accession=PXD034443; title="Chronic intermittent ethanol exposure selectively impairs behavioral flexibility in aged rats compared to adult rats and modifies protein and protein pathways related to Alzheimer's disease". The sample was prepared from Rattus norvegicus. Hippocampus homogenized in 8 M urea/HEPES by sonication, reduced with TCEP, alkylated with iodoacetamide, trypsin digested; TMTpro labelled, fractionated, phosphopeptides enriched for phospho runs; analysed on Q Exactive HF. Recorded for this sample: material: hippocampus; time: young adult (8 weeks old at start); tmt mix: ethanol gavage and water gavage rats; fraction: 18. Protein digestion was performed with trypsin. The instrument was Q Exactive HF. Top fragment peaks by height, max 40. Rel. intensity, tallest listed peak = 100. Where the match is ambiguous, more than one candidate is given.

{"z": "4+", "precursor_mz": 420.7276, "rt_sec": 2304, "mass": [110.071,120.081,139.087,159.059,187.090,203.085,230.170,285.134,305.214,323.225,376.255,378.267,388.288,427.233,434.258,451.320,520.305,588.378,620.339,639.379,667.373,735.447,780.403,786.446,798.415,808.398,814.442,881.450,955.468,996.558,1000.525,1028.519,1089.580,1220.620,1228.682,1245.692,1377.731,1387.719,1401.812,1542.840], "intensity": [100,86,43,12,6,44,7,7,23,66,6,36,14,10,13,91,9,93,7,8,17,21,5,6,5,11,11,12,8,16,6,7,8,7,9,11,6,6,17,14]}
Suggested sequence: [TMTpro]-M[Oxidation]MTGGFFHK[TMTpro]
Probability correct: 65%
Other candidates: [TMTpro]-MM[Oxidation]TGGFFHK[TMTpro], probability 30%
The peaks do not settle the modification site.
Taxon: Rattus norvegicus
Precursor neutral mass: 1678.881 Da
Assigned peaks for the first candidate: 110.071 immonium H | 120.081 immonium F | 285.134 internal FH | 305.214 intact tag | 451.320 y1 | 588.378 y2 | 620.339 b3-CH4SO | 735.447 y3 | 881.450 b6-CH4SO | 996.558 y6 | 1028.519 b7-CH4SO